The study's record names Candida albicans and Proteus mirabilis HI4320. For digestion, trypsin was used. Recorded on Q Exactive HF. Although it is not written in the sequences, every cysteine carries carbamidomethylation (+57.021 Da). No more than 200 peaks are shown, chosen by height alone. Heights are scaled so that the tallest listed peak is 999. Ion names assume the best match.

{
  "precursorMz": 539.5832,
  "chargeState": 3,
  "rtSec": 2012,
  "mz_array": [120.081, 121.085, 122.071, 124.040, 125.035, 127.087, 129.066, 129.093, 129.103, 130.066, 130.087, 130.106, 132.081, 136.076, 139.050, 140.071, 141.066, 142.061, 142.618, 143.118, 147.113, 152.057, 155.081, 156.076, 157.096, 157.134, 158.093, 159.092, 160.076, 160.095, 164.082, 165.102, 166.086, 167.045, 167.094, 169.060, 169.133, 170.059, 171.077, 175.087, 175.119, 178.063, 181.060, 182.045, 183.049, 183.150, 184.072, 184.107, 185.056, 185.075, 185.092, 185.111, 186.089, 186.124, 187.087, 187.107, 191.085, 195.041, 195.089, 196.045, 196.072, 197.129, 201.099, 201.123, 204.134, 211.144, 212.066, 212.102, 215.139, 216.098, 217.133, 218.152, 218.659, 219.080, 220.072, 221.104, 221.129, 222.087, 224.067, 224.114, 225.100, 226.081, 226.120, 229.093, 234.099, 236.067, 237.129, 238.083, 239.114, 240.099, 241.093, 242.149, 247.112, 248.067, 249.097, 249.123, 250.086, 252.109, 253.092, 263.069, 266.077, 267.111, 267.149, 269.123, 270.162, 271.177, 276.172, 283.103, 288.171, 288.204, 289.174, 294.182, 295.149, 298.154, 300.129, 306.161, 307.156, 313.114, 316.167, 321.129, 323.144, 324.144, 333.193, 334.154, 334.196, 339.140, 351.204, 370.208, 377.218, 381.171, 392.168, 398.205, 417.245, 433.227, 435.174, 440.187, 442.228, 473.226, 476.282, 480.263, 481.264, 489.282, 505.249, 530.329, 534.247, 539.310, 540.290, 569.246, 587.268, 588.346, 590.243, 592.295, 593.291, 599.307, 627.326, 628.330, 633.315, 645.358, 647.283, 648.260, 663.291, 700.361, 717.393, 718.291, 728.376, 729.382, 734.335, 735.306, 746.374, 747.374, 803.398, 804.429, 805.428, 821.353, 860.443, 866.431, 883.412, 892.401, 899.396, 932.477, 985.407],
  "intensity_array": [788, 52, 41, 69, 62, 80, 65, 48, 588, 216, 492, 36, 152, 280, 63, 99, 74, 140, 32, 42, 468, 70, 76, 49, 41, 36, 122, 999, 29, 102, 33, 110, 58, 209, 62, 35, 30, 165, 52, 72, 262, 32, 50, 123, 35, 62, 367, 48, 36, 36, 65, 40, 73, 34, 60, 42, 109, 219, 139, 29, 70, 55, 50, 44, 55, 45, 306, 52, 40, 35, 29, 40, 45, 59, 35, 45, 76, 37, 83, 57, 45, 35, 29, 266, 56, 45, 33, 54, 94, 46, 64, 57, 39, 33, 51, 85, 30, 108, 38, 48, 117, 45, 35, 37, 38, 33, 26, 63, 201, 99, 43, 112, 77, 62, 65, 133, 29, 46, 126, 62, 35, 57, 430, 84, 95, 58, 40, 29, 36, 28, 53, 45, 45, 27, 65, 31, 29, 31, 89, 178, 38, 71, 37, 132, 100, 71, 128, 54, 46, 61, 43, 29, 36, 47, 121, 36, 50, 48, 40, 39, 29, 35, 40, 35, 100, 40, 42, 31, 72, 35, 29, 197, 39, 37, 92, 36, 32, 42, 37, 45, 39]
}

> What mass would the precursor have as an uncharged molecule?
1615.728 Da, found by subtracting 1.00728 from the m/z and multiplying the difference by 3.

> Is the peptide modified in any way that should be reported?
None to report.

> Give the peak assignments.
ion	m/z
y1	147.113
y2	333.193
y3	480.263
y4	627.326
y5	728.376
b2	229.093
b3	300.129
b11++	569.246
y1-H2O	129.103
y1-NH3	130.087
y2-NH3	316.167
b2-NH3	212.066
b3-NH3	283.103
b4-H2O	339.140
a2	201.099
int. AGG	186.089
int. GGH	252.109
int. AGGH	323.144
int. SNHT	440.187
immonium F	120.081
immonium W	159.092
immonium F M+1	121.085
y1-H2O M+1	130.106
immonium W M+1	160.095
y2 M+1	334.196
y3 M+1	481.264
y4 M+1	628.330
y5 M+1	729.382

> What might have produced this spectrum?
NNAGGHSNHTFFWK
Confidence in the match: 99%
Lower-ranked matches: none in contention
Likely interfering peptide: M(+15.99)AGSADIEIR/2 at m/z 539.76, with y1 175.119, b2 219.080, y2 288.204, y3 417.245, y4 530.329, y5 645.358, y8 860.443